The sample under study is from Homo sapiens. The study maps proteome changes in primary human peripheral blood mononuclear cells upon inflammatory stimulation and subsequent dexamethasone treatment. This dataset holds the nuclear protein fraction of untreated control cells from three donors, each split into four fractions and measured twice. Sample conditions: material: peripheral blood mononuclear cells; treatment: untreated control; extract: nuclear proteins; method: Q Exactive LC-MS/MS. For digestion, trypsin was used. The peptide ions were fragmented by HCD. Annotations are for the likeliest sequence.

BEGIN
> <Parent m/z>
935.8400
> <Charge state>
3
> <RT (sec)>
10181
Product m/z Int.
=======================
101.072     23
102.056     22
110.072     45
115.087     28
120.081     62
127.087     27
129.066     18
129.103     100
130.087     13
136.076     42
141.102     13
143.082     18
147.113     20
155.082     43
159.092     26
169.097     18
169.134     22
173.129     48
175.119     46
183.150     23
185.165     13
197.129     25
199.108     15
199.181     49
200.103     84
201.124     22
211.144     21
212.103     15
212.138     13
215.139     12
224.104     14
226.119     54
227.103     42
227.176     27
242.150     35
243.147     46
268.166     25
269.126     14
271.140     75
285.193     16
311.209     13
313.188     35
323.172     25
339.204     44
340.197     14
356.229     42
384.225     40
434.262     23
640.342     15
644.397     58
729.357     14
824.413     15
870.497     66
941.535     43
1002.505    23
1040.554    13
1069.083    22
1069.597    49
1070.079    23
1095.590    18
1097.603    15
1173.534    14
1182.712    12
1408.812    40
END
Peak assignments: y1 (147.113); y4 (434.262); y6 (644.397); y8 (870.497); y9 (941.535); y11 (1182.712); y13 (1408.812); y20 2+ (1069.083); y21 2+ (1097.603); b2 (143.082); b3 (200.103); b4 (271.140); b5 (384.225); y1-H2O (129.103); y1-NH3 (130.087); a2 (115.087); a4 (243.147); a5 (356.229); internal GAL (242.150); internal AGAL (313.188); internal PPQ (323.172); Q immonium (101.072); E immonium (102.056); F immonium (120.081)
Proposed sequence: AAGALLN[Deamidated]GPPQFSTAPEIKAPEPLSSLK
Confidence: high, 90%
Close rivals: n/a
Modified residues: deamidation on N7 | Calculated monoisotopic mass: 2804.4960 Da | Intensity explained: 49% | Backbone bonds with an ion: 13 of 27 | Protein: CCR4-NOT transcription complex subunit 3 (CNOT3, O75175) | Location: 517-544 | Organism: Homo sapiens | Residues whose order the peaks leave open: L6-N7, P9-A15, P16-E17, I18-K19, P21-E22, P23-L24, S25-L27